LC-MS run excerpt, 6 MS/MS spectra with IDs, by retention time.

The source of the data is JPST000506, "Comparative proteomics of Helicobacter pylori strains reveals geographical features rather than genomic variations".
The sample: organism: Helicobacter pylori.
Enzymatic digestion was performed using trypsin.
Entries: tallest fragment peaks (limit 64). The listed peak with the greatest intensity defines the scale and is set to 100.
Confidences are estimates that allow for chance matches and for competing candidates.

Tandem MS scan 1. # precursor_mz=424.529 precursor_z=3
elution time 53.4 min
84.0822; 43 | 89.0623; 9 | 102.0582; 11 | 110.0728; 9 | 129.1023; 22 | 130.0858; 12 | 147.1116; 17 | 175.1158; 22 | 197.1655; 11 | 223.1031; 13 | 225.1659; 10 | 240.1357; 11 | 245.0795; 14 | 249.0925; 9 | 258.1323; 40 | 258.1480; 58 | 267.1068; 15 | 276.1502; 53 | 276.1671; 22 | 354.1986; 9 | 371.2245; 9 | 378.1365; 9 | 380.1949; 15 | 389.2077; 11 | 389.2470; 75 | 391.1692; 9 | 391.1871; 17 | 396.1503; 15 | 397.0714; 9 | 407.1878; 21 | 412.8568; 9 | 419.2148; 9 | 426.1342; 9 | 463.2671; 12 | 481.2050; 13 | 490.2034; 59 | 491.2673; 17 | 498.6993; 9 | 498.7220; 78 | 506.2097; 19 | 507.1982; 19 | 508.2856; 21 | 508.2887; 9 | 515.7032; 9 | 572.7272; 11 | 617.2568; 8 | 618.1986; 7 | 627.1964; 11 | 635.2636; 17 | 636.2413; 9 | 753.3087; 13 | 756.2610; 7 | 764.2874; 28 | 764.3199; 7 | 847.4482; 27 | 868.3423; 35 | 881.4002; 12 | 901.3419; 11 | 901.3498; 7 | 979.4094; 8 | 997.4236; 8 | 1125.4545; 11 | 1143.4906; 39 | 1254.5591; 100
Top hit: KIEHEEDDEK
Probability: 99%
Calculated monoisotopic mass: 1270.5677 Da
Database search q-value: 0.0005
Ions assigned:
84.0822; 43 (immonium K-NH3) | 89.0623; 9 (unassigned) | 102.0582; 11 (unassigned) | 110.0728; 9 (immonium H) | 129.1023; 22 (y1-H2O) | 130.0858; 12 (y1-NH3) | 147.1116; 17 (y1) | 175.1158; 22 (unassigned) | 197.1655; 11 (unassigned) | 223.1031; 13 (unassigned) | 225.1659; 10 (unassigned) | 240.1357; 11 (unassigned) | 245.0795; 14 (unassigned) | 249.0925; 9 (unassigned) | 258.1323; 40 (unassigned) | 258.1480; 58 (y2-H2O) | 267.1068; 15 (internal EH) | 276.1502; 53 (y2) | 276.1671; 22 (unassigned) | 354.1986; 9 (b3-NH3) | 371.2245; 9 (b3) | 378.1365; 9 (unassigned) | 380.1949; 15 (internal IEH) | 389.2077; 11 (unassigned) | 389.2470; 75 (unassigned) | 391.1692; 9 (unassigned) | 391.1871; 17 (y3) | 396.1503; 15 (internal EHE) | 397.0714; 9 (unassigned) | 407.1878; 21 (unassigned) | 412.8568; 9 (unassigned) | 419.2148; 9 (unassigned) | 426.1342; 9 (unassigned) | 463.2671; 12 (unassigned) | 481.2050; 13 (unassigned) | 490.2034; 59 (b8-NH3^2) | 491.2673; 17 (b4-NH3) | 498.6993; 9 (unassigned) | 498.7220; 78 (b8^2) | 506.2097; 19 (y4) | 507.1982; 19 (y8-NH3^2) | 508.2856; 21 (unassigned) | 508.2887; 9 (b4) | 515.7032; 9 (y8^2) | 572.7272; 11 (unassigned) | 617.2568; 8 (unassigned) | 618.1986; 7 (unassigned) | 627.1964; 11 (unassigned) | 635.2636; 17 (y5) | 636.2413; 9 (unassigned) | 753.3087; 13 (unassigned) | 756.2610; 7 (unassigned) | 764.2874; 28 (y6) | 764.3199; 7 (unassigned) | 847.4482; 27 (unassigned) | 868.3423; 35 (unassigned) | 881.4002; 12 (b7) | 901.3419; 11 (unassigned) | 901.3498; 7 (y7) | 979.4094; 8 (b8-NH3) | 997.4236; 8 (unassigned) | 1125.4545; 11 (b9) | 1143.4906; 39 (y9) | 1254.5591; 100 (unassigned)

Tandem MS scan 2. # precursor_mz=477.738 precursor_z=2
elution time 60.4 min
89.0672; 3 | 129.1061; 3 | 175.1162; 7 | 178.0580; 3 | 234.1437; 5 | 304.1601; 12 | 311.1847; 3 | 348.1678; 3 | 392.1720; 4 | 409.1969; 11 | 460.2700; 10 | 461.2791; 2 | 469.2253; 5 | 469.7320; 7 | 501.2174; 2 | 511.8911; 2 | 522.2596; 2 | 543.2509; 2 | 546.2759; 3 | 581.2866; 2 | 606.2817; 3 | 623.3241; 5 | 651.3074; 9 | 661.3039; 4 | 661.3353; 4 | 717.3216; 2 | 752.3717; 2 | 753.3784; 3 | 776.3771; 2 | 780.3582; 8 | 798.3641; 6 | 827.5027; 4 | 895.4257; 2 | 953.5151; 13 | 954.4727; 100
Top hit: RHDLEER
Probability: 95%
Calculated monoisotopic mass: 953.4679 Da
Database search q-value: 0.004
Ions assigned:
89.0672; 3 (unassigned) | 129.1061; 3 (unassigned) | 175.1162; 7 (y1) | 178.0580; 3 (unassigned) | 234.1437; 5 (unassigned) | 304.1601; 12 (y2) | 311.1847; 3 (unassigned) | 348.1678; 3 (unassigned) | 392.1720; 4 (b3-NH3) | 409.1969; 11 (b3) | 460.2700; 10 (unassigned) | 461.2791; 2 (unassigned) | 469.2253; 5 (parent-NH3^2) | 469.7320; 7 (unassigned) | 501.2174; 2 (unassigned) | 511.8911; 2 (unassigned) | 522.2596; 2 (unassigned) | 543.2509; 2 (unassigned) | 546.2759; 3 (y4) | 581.2866; 2 (unassigned) | 606.2817; 3 (unassigned) | 623.3241; 5 (a5) | 651.3074; 9 (b5) | 661.3039; 4 (y5) | 661.3353; 4 (unassigned) | 717.3216; 2 (unassigned) | 752.3717; 2 (unassigned) | 753.3784; 3 (unassigned) | 776.3771; 2 (unassigned) | 780.3582; 8 (b6) | 798.3641; 6 (y6) | 827.5027; 4 (unassigned) | 895.4257; 2 (unassigned) | 953.5151; 13 (unassigned) | 954.4727; 100 (unassigned)

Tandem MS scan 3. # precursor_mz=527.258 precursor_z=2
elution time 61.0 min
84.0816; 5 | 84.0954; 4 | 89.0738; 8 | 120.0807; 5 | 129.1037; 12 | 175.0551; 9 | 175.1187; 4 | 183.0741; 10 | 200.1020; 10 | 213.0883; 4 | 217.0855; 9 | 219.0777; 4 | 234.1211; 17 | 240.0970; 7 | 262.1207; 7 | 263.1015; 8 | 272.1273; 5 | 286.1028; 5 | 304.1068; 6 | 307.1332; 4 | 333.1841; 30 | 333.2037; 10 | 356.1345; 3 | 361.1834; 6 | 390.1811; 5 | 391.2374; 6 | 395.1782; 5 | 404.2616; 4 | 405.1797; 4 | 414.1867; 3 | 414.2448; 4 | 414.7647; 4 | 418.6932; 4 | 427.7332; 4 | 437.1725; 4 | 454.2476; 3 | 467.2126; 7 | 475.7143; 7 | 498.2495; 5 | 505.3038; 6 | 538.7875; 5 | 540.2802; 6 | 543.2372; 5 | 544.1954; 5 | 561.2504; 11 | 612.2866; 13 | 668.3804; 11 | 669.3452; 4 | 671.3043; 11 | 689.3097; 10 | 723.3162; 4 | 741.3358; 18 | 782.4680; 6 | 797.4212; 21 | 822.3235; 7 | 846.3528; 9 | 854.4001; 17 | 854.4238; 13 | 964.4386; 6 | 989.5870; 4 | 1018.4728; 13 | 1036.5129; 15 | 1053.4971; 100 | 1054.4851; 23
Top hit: AQLENHADR
Probability: 90%
Calculated monoisotopic mass: 1052.4999 Da
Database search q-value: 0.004
Ions assigned:
84.0816; 5 (unassigned) | 84.0954; 4 (unassigned) | 89.0738; 8 (unassigned) | 120.0807; 5 (unassigned) | 129.1037; 12 (unassigned) | 175.0551; 9 (unassigned) | 175.1187; 4 (y1) | 183.0741; 10 (b2-NH3) | 200.1020; 10 (b2) | 213.0883; 4 (unassigned) | 217.0855; 9 (unassigned) | 219.0777; 4 (unassigned) | 234.1211; 17 (unassigned) | 240.0970; 7 (unassigned) | 262.1207; 7 (unassigned) | 263.1015; 8 (unassigned) | 272.1273; 5 (unassigned) | 286.1028; 5 (unassigned) | 304.1068; 6 (unassigned) | 307.1332; 4 (unassigned) | 333.1841; 30 (unassigned) | 333.2037; 10 (unassigned) | 356.1345; 3 (unassigned) | 361.1834; 6 (y3) | 390.1811; 5 (unassigned) | 391.2374; 6 (unassigned) | 395.1782; 5 (unassigned) | 404.2616; 4 (unassigned) | 405.1797; 4 (unassigned) | 414.1867; 3 (unassigned) | 414.2448; 4 (unassigned) | 414.7647; 4 (unassigned) | 418.6932; 4 (unassigned) | 427.7332; 4 (unassigned) | 437.1725; 4 (unassigned) | 454.2476; 3 (unassigned) | 467.2126; 7 (unassigned) | 475.7143; 7 (unassigned) | 498.2495; 5 (y4) | 505.3038; 6 (unassigned) | 538.7875; 5 (unassigned) | 540.2802; 6 (unassigned) | 543.2372; 5 (unassigned) | 544.1954; 5 (unassigned) | 561.2504; 11 (unassigned) | 612.2866; 13 (y5) | 668.3804; 11 (unassigned) | 669.3452; 4 (unassigned) | 671.3043; 11 (unassigned) | 689.3097; 10 (unassigned) | 723.3162; 4 (y6-H2O) | 741.3358; 18 (y6) | 782.4680; 6 (unassigned) | 797.4212; 21 (unassigned) | 822.3235; 7 (unassigned) | 846.3528; 9 (unassigned) | 854.4001; 17 (y7) | 854.4238; 13 (unassigned) | 964.4386; 6 (unassigned) | 989.5870; 4 (unassigned) | 1018.4728; 13 (unassigned) | 1036.5129; 15 (unassigned) | 1053.4971; 100 (unassigned) | 1054.4851; 23 (unassigned)

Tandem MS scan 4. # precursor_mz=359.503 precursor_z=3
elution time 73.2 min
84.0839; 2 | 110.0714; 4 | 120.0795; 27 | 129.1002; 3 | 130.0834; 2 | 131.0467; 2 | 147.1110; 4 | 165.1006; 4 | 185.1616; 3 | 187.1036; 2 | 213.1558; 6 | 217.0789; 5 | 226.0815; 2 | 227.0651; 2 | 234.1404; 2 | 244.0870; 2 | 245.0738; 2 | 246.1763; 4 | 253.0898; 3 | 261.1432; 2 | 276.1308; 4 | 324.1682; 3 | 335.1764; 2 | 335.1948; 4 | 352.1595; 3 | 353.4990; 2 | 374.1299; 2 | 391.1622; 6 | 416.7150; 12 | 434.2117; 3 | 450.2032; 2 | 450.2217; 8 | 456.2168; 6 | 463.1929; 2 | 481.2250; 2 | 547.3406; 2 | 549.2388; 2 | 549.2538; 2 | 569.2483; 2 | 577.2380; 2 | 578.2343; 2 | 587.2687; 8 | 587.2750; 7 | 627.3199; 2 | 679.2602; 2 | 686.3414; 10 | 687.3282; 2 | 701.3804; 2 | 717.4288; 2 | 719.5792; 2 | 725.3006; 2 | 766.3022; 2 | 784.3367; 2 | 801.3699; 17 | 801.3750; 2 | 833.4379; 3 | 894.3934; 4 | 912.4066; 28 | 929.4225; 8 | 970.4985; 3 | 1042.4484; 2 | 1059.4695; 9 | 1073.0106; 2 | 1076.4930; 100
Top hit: FQDVHDTSK
Probability: 99%
Calculated monoisotopic mass: 1075.4934 Da
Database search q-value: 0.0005
Ions assigned:
84.0839; 2 (unassigned) | 110.0714; 4 (immonium H) | 120.0795; 27 (immonium F) | 129.1002; 3 (y1-H2O) | 130.0834; 2 (y1-NH3) | 131.0467; 2 (unassigned) | 147.1110; 4 (y1) | 165.1006; 4 (unassigned) | 185.1616; 3 (unassigned) | 187.1036; 2 (unassigned) | 213.1558; 6 (unassigned) | 217.0789; 5 (unassigned) | 226.0815; 2 (unassigned) | 227.0651; 2 (unassigned) | 234.1404; 2 (y2) | 244.0870; 2 (unassigned) | 245.0738; 2 (unassigned) | 246.1763; 4 (unassigned) | 253.0898; 3 (unassigned) | 261.1432; 2 (unassigned) | 276.1308; 4 (b2) | 324.1682; 3 (unassigned) | 335.1764; 2 (unassigned) | 335.1948; 4 (y3) | 352.1595; 3 (internal DVH) | 353.4990; 2 (parent-H2O^3) | 374.1299; 2 (b3-NH3) | 391.1622; 6 (b3) | 416.7150; 12 (unassigned) | 434.2117; 3 (unassigned) | 450.2032; 2 (unassigned) | 450.2217; 8 (y4) | 456.2168; 6 (y8-H2O^2) | 463.1929; 2 (unassigned) | 481.2250; 2 (unassigned) | 547.3406; 2 (unassigned) | 549.2388; 2 (unassigned) | 549.2538; 2 (unassigned) | 569.2483; 2 (unassigned) | 577.2380; 2 (unassigned) | 578.2343; 2 (unassigned) | 587.2687; 8 (unassigned) | 587.2750; 7 (y5) | 627.3199; 2 (unassigned) | 679.2602; 2 (unassigned) | 686.3414; 10 (y6) | 687.3282; 2 (unassigned) | 701.3804; 2 (unassigned) | 717.4288; 2 (unassigned) | 719.5792; 2 (unassigned) | 725.3006; 2 (b6-NH3) | 766.3022; 2 (unassigned) | 784.3367; 2 (y7-NH3) | 801.3699; 17 (unassigned) | 801.3750; 2 (y7) | 833.4379; 3 (unassigned) | 894.3934; 4 (unassigned) | 912.4066; 28 (y8-NH3) | 929.4225; 8 (y8) | 970.4985; 3 (unassigned) | 1042.4484; 2 (unassigned) | 1059.4695; 9 (unassigned) | 1073.0106; 2 (unassigned) | 1076.4930; 100 (parent)

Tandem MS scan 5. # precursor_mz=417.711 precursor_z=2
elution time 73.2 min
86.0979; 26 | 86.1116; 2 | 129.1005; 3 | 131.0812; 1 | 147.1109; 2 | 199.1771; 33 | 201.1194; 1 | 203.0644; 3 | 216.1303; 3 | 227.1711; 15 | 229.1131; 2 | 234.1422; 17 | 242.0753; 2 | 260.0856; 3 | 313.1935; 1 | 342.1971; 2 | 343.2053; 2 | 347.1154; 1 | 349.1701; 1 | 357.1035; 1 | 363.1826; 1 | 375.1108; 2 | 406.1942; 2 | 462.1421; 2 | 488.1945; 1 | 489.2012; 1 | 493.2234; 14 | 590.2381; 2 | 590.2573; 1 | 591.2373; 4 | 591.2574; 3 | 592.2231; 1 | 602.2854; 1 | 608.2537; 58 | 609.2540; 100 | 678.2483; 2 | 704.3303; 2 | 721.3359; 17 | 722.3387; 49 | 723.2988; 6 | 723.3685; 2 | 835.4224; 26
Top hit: ILDSGDSK
Probability: 99%
Calculated monoisotopic mass: 833.4131 Da
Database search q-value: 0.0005
Ions assigned:
86.0979; 26 (immonium L/I) | 86.1116; 2 (unassigned) | 129.1005; 3 (y1-H2O) | 131.0812; 1 (unassigned) | 147.1109; 2 (y1) | 199.1771; 33 (a2) | 201.1194; 1 (unassigned) | 203.0644; 3 (internal DS) | 216.1303; 3 (y2-H2O) | 227.1711; 15 (b2) | 229.1131; 2 (unassigned) | 234.1422; 17 (y2) | 242.0753; 2 (internal DSG-H2O) | 260.0856; 3 (internal DSG) | 313.1935; 1 (unassigned) | 342.1971; 2 (b3) | 343.2053; 2 (unassigned) | 347.1154; 1 (internal SGDS) | 349.1701; 1 (y3) | 357.1035; 1 (unassigned) | 363.1826; 1 (unassigned) | 375.1108; 2 (internal DSGD) | 406.1942; 2 (y4) | 462.1421; 2 (unassigned) | 488.1945; 1 (unassigned) | 489.2012; 1 (unassigned) | 493.2234; 14 (y5) | 590.2381; 2 (y6-H2O) | 590.2573; 1 (unassigned) | 591.2373; 4 (y6-NH3) | 591.2574; 3 (unassigned) | 592.2231; 1 (unassigned) | 602.2854; 1 (unassigned) | 608.2537; 58 (y6) | 609.2540; 100 (unassigned) | 678.2483; 2 (unassigned) | 704.3303; 2 (unassigned) | 721.3359; 17 (y7) | 722.3387; 49 (unassigned) | 723.2988; 6 (unassigned) | 723.3685; 2 (unassigned) | 835.4224; 26 (unassigned)

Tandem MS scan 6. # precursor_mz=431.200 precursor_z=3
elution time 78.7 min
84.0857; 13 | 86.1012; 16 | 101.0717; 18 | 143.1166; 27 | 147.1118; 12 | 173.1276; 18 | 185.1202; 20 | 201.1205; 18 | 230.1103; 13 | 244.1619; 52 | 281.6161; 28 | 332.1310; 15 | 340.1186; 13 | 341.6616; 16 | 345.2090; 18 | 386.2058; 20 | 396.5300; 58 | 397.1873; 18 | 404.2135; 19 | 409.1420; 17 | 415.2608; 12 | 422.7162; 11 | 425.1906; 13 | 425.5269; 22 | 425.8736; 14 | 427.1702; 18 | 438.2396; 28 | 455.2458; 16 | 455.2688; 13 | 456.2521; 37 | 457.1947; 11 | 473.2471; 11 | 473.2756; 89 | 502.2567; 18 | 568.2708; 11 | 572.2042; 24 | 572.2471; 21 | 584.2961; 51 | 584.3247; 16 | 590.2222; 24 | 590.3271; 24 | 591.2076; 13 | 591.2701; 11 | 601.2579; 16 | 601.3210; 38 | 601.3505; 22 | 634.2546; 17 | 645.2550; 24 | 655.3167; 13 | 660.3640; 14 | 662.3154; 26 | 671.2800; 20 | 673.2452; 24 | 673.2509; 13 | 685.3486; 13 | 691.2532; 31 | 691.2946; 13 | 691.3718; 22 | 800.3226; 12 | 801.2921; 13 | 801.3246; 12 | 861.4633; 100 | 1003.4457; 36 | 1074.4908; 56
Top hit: DSHSYTQQTPK
Probability: 99%
Calculated monoisotopic mass: 1290.5840 Da
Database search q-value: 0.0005
Ions assigned:
84.0857; 13 (unassigned) | 86.1012; 16 (unassigned) | 101.0717; 18 (unassigned) | 143.1166; 27 (unassigned) | 147.1118; 12 (y1) | 173.1276; 18 (unassigned) | 185.1202; 20 (unassigned) | 201.1205; 18 (unassigned) | 230.1103; 13 (unassigned) | 244.1619; 52 (y2) | 281.6161; 28 (unassigned) | 332.1310; 15 (unassigned) | 340.1186; 13 (b3) | 341.6616; 16 (unassigned) | 345.2090; 18 (y3) | 386.2058; 20 (unassigned) | 396.5300; 58 (unassigned) | 397.1873; 18 (unassigned) | 404.2135; 19 (unassigned) | 409.1420; 17 (b4-H2O) | 415.2608; 12 (unassigned) | 422.7162; 11 (unassigned) | 425.1906; 13 (parent-H2O^3) | 425.5269; 22 (parent-NH3^3) | 425.8736; 14 (unassigned) | 427.1702; 18 (unassigned) | 438.2396; 28 (unassigned) | 455.2458; 16 (unassigned) | 455.2688; 13 (y4-H2O) | 456.2521; 37 (y4-NH3) | 457.1947; 11 (unassigned) | 473.2471; 11 (unassigned) | 473.2756; 89 (y4) | 502.2567; 18 (unassigned) | 568.2708; 11 (unassigned) | 572.2042; 24 (b5-H2O) | 572.2471; 21 (unassigned) | 584.2961; 51 (y5-NH3) | 584.3247; 16 (unassigned) | 590.2222; 24 (b5) | 590.3271; 24 (unassigned) | 591.2076; 13 (unassigned) | 591.2701; 11 (unassigned) | 601.2579; 16 (unassigned) | 601.3210; 38 (y5) | 601.3505; 22 (unassigned) | 634.2546; 17 (unassigned) | 645.2550; 24 (unassigned) | 655.3167; 13 (unassigned) | 660.3640; 14 (unassigned) | 662.3154; 26 (unassigned) | 671.2800; 20 (unassigned) | 673.2452; 24 (unassigned) | 673.2509; 13 (b6-H2O) | 685.3486; 13 (y6-NH3) | 691.2532; 31 (b6) | 691.2946; 13 (unassigned) | 691.3718; 22 (unassigned) | 800.3226; 12 (unassigned) | 801.2921; 13 (unassigned) | 801.3246; 12 (b7-H2O) | 861.4633; 100 (unassigned) | 1003.4457; 36 (unassigned) | 1074.4908; 56 (unassigned)